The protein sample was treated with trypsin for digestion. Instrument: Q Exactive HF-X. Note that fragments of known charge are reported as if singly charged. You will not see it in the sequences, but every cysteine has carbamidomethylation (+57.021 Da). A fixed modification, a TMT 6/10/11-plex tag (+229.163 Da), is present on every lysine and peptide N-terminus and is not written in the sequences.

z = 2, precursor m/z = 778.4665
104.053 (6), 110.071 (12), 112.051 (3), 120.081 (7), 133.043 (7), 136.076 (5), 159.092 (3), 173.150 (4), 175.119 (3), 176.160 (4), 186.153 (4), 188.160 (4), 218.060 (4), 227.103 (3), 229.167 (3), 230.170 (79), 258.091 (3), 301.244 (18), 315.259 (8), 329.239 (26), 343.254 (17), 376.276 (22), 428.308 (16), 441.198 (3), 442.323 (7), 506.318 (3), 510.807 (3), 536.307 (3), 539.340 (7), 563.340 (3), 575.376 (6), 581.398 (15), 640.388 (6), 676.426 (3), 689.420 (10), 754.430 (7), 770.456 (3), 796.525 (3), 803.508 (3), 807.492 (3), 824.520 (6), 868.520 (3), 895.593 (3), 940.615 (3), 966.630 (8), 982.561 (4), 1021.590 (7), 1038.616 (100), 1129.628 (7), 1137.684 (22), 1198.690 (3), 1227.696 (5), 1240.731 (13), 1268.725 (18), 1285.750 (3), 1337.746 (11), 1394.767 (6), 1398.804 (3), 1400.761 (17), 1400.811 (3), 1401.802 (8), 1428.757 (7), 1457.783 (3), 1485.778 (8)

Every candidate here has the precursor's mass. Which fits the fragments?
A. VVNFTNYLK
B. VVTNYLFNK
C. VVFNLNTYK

C, that is, VVFNLNTYK. Matches among the b and y ions: 5 for A, 4 for B and 9 for C.

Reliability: 0.99
Assigned peaks:
  120.081 imm(F)
  136.076 imm(Y)
  230.170 intact tag
  301.244 a1
  329.239 b1
  376.276 y1
  428.308 b2
  539.340 y2
  575.376 b3
  640.388 y3
  689.420 b4
  754.430 y4
  1227.696 y8